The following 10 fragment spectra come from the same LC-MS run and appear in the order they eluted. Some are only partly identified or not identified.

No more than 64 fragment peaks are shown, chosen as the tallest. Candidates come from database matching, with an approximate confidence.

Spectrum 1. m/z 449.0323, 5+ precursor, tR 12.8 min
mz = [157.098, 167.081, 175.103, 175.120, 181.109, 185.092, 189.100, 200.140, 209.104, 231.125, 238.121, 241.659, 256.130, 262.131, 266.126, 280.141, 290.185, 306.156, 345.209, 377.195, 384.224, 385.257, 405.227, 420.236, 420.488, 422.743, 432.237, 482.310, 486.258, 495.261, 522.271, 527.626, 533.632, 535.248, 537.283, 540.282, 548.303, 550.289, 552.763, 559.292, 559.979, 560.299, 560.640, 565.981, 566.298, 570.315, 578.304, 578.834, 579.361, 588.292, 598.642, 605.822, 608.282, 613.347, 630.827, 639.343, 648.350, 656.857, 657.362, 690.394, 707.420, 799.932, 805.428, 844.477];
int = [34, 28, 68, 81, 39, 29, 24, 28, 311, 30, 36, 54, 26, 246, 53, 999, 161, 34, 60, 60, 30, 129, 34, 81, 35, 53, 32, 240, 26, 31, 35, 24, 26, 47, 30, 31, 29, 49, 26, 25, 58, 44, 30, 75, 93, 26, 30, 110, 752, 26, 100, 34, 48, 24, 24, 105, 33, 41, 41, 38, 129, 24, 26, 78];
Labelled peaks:
- y1+, 175.120
- y3+, 385.257
- y4+, 482.310
- y4++, 241.659
- y5+, 579.361
- y5++, 290.185
- y6+, 707.420
- y7+, 844.477
- y7++, 422.743
- y10++, 578.834
- y14+++, 537.283
- y16+++, 598.642
- b2+, 209.104
- b3+, 280.141
- b4+, 377.195
- b4++, 189.100
- y6-NH3+, 690.394
- y11-H3PO4++, 613.347
- y12-H3PO4++, 656.857
- b3-H2O+, 262.131
- a2+, 181.109
- internal PS-CO, 157.098
- internal PS-H2O, 167.081
- internal PS, 185.092
- internal AK, 200.140
- internal APS-H2O, 238.121
- internal APS, 256.130
- internal HQ, 266.126
- internal PSAK, 384.224
- internal PSKHQ, 578.304
- y12-H3PO4++ iso1, 657.362
Proposed sequence: HAAPAPSAKSS(ph)PSKHQPPPIR 95%
Mods: phosphorylation on S11 | Formula: C95H154N31O30P | Matched intensity: 75% | Bond coverage: 12 of 20 | Measured neutral mass: 2240.125 Da | Order not shown by the fragments: H1-A2, P6-S7, A8-S11, P12-K14, P19-I20

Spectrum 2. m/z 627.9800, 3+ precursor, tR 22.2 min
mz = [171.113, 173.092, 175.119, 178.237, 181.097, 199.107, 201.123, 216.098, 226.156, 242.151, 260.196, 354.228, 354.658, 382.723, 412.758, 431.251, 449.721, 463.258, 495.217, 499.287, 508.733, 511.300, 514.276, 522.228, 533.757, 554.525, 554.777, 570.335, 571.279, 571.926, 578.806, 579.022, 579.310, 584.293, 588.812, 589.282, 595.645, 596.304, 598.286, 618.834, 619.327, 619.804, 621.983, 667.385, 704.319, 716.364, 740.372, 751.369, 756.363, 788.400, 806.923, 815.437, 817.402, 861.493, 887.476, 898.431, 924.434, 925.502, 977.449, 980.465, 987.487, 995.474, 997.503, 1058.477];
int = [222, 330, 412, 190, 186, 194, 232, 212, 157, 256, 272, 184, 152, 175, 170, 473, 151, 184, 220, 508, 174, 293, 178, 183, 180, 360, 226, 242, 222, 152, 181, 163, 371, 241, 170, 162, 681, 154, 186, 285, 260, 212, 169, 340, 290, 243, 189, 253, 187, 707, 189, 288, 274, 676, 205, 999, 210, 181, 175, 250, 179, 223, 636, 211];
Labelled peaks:
- y1+, 175.119
- y5+, 570.335
- y6+, 667.385
- y7++, 382.723
- y8+, 861.493
- y8++, 431.251
- y13++, 756.363
- b2+, 173.092
- a3+, 242.151
Proposed sequence: ATPTES(ph)PEKPPPPAVQR 85%; other 15%
Mods: phosphorylation on S6 | Formula: C79H129N22O29P | Matched intensity: 18% | Bond coverage: 7 of 16 | Measured neutral mass: 1880.918 Da | Order not shown by the fragments: A1-T2, P3-T4, E5-K9, P13-Q16

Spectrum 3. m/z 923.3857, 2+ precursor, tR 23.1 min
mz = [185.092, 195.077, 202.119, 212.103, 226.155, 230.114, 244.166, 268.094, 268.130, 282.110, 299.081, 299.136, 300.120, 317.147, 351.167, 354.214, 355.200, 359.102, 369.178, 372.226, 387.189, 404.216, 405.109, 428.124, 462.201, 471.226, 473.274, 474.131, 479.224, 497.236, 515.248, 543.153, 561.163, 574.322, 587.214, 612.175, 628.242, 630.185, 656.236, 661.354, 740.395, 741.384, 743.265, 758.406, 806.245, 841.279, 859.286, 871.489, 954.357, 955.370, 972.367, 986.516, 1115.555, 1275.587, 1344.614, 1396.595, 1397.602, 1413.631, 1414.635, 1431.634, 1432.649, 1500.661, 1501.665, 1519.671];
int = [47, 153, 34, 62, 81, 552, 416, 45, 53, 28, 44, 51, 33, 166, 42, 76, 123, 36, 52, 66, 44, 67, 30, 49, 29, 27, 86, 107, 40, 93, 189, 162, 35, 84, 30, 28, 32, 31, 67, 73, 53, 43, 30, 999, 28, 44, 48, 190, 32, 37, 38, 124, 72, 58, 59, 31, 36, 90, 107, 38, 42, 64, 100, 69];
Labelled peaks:
- y2+, 244.166
- y3+, 372.226
- y4+, 473.274
- y5+, 574.322
- y6+, 661.354
- y7+, 758.406
- y8+, 871.489
- y9+, 986.516
- y10+, 1115.555
- y11+, 1275.587
- b2+, 230.114
- b3+, 317.147
- y2-H2O+, 226.155
- y3-H2O+, 354.214
- y3-NH3+, 355.200
- y7-H2O+, 740.395
- y7-NH3+, 741.384
- y12-H3PO4+, 1344.614
- y13-H3PO4+, 1431.634
- b2-H2O+, 212.103
- b3-H2O+, 299.136
- b3-NH3+, 300.120
- a2+, 202.119
- internal PS, 185.092
- internal PSTT, 387.189
- internal C(cam)ED, 405.109
- internal PSTTQ, 515.248
- y13-H3PO4+ iso1, 1432.649
Proposed sequence: TQSSS(ph)C(cam)EDLPSTTQPK 85%; TQSS(ph)SC(cam)EDLPSTTQPK 10%
The fragments leave the site open.
Mods: phosphorylation on S5 and carbamidomethylation on C6 | Formula: C70H117N20O34PS | Matched intensity: 66% | Bond coverage: 12 of 15 | Measured neutral mass: 1844.757 Da | Order not shown by the fragments: T1-Q2, S4-S5, P15-K16

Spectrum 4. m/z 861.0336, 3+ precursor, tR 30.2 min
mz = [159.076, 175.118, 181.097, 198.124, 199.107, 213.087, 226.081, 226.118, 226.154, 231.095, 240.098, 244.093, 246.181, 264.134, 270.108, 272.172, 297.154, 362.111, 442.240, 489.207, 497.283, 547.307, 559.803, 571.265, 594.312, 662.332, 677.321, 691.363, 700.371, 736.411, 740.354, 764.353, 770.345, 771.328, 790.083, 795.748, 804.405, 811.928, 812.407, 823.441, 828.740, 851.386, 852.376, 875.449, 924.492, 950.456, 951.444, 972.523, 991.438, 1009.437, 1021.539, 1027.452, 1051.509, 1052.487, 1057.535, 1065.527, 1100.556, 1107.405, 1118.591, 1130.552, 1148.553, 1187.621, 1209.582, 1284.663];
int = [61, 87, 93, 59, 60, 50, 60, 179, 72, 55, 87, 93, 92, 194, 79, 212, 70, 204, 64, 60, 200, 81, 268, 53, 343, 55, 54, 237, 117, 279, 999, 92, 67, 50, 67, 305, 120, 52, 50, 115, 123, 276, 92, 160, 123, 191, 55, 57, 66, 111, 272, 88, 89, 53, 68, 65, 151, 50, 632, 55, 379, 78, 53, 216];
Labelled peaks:
- y1+, 175.118
- y6+, 677.321
- y7+, 764.353
- y8+, 851.386
- y9+, 950.456
- y10+, 1051.509
- y11+, 1148.553
- y11-H2O+, 1130.552
- b2-H2O+, 240.098
- b7-NH3+, 771.328
Proposed sequence: EQGTESRSS(ph)T(ph)PLPTVSSSAENTR 15%; EQGTES(ph)RSST(ph)PLPTVSSSAENTR 10%; EQGT(ph)ESRSST(ph)PLPTVSSSAENTR 10%; EQGTES(ph)RSS(ph)TPLPTVSSSAENTR 10%; other 55%
The fragments leave the site open.
Measured neutral mass: 2580.079 Da

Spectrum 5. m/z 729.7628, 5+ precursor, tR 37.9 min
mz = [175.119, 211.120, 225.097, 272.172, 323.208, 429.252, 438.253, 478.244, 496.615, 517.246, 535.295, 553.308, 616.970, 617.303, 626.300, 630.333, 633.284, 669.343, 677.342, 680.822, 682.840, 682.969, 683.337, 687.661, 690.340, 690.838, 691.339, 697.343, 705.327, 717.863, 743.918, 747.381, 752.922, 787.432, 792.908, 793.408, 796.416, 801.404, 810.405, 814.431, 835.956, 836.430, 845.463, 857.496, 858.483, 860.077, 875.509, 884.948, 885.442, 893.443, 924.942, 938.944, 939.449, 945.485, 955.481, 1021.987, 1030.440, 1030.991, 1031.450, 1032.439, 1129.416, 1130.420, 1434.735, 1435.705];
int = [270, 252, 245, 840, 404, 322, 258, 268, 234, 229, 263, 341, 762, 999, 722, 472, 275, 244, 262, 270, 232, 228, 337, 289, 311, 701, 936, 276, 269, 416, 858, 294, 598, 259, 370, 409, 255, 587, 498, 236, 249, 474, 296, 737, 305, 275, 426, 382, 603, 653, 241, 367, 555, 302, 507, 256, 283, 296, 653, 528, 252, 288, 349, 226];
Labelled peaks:
- y1+, 175.119
- y2+, 272.172
- y5+, 633.284
- y8+, 955.481
- y8++, 478.244
- y15++, 792.908
- y16++, 836.430
- y17++, 884.948
- b7+, 683.337
- b9+, 885.442
- b12++, 682.840
- b15++, 810.405
- b17++, 938.944
- b17+++, 626.300
- b19++, 1030.991
- b19+++, 687.661
- y4-H3PO4+, 438.253
- y5-H3PO4+, 535.295
- y8-H3PO4+, 857.496
- y8-H3PO4++, 429.252
- y15-H3PO4++, 743.918
- y16-H3PO4++, 787.432
- y17-H3PO4++, 835.956
- b2-NH3+, 211.120
- b15-H2O++, 801.404
- b19-H2O++, 1021.987
- internal PPK, 323.208
- y15++ iso1, 793.408
- b17++ iso1, 939.449
Proposed sequence: ARPSSPSTTWHRPASPC(cam)PSPGPGHALPPKPPS(ph)PR 90%
Mods: carbamidomethylation on C17 and phosphorylation on S32 | Formula: C157H243N50O47PS | Matched intensity: 47% | Bond coverage: 11 of 33 | Measured neutral mass: 3643.778 Da | Order not shown by the fragments: A1-S7, W10-R12, P13-S15, P16-C17, P20-L26, P27-K29, P30-S32

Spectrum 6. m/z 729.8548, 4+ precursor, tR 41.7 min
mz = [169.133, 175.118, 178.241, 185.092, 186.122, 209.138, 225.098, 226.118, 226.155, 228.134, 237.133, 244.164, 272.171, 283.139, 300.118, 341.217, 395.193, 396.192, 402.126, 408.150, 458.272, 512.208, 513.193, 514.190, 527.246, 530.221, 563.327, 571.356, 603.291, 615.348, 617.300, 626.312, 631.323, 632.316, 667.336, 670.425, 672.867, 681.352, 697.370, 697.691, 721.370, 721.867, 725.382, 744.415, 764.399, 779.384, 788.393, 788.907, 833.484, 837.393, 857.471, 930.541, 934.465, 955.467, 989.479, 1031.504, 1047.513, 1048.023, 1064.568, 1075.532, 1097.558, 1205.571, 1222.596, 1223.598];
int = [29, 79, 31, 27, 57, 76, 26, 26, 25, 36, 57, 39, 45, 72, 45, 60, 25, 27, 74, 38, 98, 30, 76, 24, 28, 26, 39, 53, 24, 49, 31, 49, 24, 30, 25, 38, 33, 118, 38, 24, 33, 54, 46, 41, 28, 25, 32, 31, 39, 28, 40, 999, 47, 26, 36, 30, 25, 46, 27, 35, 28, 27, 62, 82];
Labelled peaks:
- y1+, 175.118
- y4+, 563.327
- y13++, 837.393
- b6+, 626.312
- b7+, 725.382
- y10-H3PO4+, 1205.571
- y10-H3PO4++, 603.291
- y11-H3PO4++, 667.336
- y13-H3PO4++, 788.393
- y17-H3PO4++, 1047.513
- b10-H2O+, 1097.558
- a2+, 169.133
- y17-H3PO4++ iso1, 1048.023
Proposed sequence: VPSDVQVVQYQELKPDHSHS(ph)PYKR 70%; VPSDVQVVQYQELKPDHS(ph)HSPYKR 15%
The fragments leave the site open.
Measured neutral mass: 2915.390 Da
Looks chimeric with: DDNGKPYVLPSVR (2+), giving b4+ 402.126, y4+ 458.272, b5+ 530.221, y5+ 571.356, y6+ 670.425, y7+ 833.484, y8+ 930.541

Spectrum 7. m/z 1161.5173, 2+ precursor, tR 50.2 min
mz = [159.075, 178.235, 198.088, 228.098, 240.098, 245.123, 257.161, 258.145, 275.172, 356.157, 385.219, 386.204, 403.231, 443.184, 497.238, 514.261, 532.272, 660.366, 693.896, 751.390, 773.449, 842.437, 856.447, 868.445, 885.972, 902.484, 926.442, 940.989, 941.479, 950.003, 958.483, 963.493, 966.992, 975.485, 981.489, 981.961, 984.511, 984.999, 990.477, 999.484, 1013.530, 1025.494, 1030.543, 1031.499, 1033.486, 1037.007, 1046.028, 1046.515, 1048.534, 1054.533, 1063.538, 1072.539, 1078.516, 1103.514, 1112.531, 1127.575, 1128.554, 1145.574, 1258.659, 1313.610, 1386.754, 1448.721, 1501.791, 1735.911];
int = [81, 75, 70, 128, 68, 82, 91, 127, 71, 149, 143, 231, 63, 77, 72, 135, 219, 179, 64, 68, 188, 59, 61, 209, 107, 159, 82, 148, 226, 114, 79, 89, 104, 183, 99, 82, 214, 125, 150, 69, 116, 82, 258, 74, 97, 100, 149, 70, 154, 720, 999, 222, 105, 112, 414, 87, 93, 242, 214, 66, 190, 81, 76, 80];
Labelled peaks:
- y2+, 275.172
- y3+, 403.231
- y4+, 532.272
- y5+, 660.366
- y6+, 773.449
- y7+, 902.484
- y8+, 1030.543
- y9+, 1145.574
- y10+, 1258.659
- y11+, 1386.754
- y11++, 693.896
- y12+, 1501.791
- y12++, 751.390
- b2+, 159.075
- y2-H2O+, 257.161
- y2-NH3+, 258.145
- y3-H2O+, 385.219
- y3-NH3+, 386.204
- y4-H2O+, 514.261
- y8-NH3+, 1013.530
- y9-H2O+, 1127.575
- y9-NH3+, 1128.554
- y14-H3PO4++, 842.437
- y15-H3PO4++, 885.972
- y15-NH3++, 926.442
- y16-H3PO4++, 950.003
- y16-NH3++, 990.477
- y17-H3PO4++, 1033.486
- b3-H3PO4+, 228.098
- b4-H3PO4+, 356.157
- b5-H3PO4+, 443.184
- precursor-H3PO4++, 1112.531
Proposed sequence: SAS(ph)QSS(ph)LDKLDQELKEQQK 85%; SASQS(ph)S(ph)LDKLDQELKEQQK 10%
The fragments leave the site open.
Mods: phosphorylation on S3 and phosphorylation on S6 | Formula: C89H154N26O42P2 | Matched intensity: 47% | Bond coverage: 12 of 18 | Measured neutral mass: 2321.020 Da | Order not shown by the fragments: S1-A2, S3-L7, Q18-K19

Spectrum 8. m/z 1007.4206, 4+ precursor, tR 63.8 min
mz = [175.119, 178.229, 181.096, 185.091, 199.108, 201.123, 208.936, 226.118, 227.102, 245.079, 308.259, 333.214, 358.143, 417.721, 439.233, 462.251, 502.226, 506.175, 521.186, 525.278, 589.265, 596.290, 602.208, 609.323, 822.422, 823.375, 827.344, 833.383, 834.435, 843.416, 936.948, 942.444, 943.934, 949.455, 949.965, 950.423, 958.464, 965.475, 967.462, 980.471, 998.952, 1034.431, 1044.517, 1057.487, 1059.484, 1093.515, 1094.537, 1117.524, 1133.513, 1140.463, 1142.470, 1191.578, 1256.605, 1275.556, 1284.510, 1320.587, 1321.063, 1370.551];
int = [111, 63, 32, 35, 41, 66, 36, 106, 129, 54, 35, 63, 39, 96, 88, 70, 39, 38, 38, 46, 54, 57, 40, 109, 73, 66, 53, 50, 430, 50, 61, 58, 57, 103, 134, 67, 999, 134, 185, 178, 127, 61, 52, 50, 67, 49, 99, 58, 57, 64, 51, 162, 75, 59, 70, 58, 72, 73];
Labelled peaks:
- y3+, 333.214
- y4+, 462.251
- y5+, 609.323
- y7+, 834.435
- y7++, 417.721
- y8+, 965.475
- y10+, 1191.578
- y10++, 596.290
- b9+, 942.444
- b10+, 1057.487
- b21++, 1140.463
- b24++, 1284.510
- b4-NH3++, 199.108
- b14-NH3+, 1370.551
- a2+, 201.123
- internal PEM, 358.143
- internal PQFE, 502.226
- internal PQFES, 589.265
Proposed sequence: DLKGPSSQEDESGGLEDS(ph)PDRGAC(cam)ST(ph)PEMPQFESVK 40%; DLKGPSSQEDESGGLEDS(ph)PDRGAC(cam)S(ph)TPEMPQFESVK 15%; DLKGPSSQEDES(ph)GGLEDSPDRGAC(cam)ST(ph)PEMPQFESVK 15%; DLKGPSSQEDES(ph)GGLEDS(ph)PDRGAC(cam)STPEMPQFESVK 5%; other 25%
The fragments leave the site open.
Measured neutral mass: 4025.653 Da

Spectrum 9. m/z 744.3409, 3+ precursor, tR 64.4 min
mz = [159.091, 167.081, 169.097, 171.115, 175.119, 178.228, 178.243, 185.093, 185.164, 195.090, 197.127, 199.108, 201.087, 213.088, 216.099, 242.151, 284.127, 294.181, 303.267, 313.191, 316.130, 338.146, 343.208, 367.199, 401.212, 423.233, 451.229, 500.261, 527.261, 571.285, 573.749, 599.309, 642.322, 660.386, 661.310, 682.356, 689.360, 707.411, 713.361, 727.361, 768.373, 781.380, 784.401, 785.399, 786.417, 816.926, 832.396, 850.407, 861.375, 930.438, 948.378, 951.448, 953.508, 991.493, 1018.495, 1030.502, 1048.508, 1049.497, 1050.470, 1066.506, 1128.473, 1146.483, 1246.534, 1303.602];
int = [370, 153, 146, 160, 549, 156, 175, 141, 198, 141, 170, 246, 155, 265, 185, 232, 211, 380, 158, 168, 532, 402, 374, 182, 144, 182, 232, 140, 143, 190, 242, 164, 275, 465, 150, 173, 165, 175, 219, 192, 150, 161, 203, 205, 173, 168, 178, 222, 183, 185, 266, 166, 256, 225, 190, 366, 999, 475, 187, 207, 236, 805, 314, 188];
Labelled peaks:
- y1+, 175.119
- y3+, 343.208
- y7+, 781.380
- y8+, 948.378
- y10+, 1146.483
- y10++, 573.749
- b2+, 316.130
- b5+, 571.285
- b6+, 642.322
- b7+, 713.361
- b8+, 784.401
- y8-H3PO4+, 850.407
- y9-H3PO4+, 951.448
- y10-H3PO4+, 1048.508
- y10-H2O+, 1128.473
- a3+, 401.212
- Imm-W, 159.091
- b8+ iso1, 785.399
Proposed sequence: WEIAAAAAETAPTS(ph)TYSSPAR 55%; WEIAAAAAETAPTSTYSS(ph)PAR 30%; WEIAAAAAETAPTSTYS(ph)SPAR 10%
The fragments leave the site open.
Measured neutral mass: 2230.001 Da

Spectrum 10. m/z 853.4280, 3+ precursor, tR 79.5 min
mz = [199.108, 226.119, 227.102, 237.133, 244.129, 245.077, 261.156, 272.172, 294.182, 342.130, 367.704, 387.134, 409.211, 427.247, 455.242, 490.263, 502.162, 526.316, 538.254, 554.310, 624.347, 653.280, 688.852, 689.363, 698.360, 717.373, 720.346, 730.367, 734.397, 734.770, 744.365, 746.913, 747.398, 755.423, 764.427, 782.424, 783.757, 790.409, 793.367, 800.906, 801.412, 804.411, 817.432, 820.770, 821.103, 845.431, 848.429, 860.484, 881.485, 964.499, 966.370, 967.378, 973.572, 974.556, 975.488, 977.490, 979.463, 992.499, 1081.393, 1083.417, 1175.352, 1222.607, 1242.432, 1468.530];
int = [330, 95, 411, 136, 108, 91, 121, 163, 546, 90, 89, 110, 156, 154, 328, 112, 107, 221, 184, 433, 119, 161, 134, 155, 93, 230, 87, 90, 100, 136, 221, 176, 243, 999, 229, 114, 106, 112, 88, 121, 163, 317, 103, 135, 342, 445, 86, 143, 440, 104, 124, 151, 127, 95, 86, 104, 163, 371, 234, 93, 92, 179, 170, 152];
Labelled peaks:
- y2+, 261.156
- y4+, 490.263
- y7+, 747.398
- y8+, 860.484
- y9+, 973.572
- y14++, 790.409
- b9+, 979.463
- y2-NH3+, 244.129
- y7-NH3+, 730.367
- b6-H3PO4+, 624.347
- b8-H3PO4+, 782.424
- b9-H3PO4+, 881.485
- b12-H3PO4+, 1222.607
- b14-H3PO4++, 744.365
- b15-H3PO4++, 800.906
- precursor-H3PO4+++, 820.770
- internal PED, 342.130
- b15-H3PO4++ iso1, 801.412
- precursor-H3PO4+++ iso1, 821.103
Proposed sequence: RGLS(ph)LDSAVPEDHQLLGSLTQNK 70%; RGLSLDS(ph)AVPEDHQLLGSLTQNK 20%
The fragments leave the site open.
Measured neutral mass: 2557.262 Da

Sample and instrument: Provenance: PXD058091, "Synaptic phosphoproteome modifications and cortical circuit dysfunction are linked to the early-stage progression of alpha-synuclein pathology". The biological material was derived from Mus musculus. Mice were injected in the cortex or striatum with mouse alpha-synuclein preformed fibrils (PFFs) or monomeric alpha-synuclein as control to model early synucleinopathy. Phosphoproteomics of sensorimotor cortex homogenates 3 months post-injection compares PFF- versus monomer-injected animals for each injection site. Sample conditions: strain: C57; material: sensorimotor cortex homogenate; treatment: alpha-synuclein preformed fibrils; time: 3 months post-injection; extract: phosphopeptide enrichment (PolyMAC). Peptides were generated by digestion with trypsin. The instrument in this experiment was Orbitrap Fusion Lumos; ions were fragmented by HCD.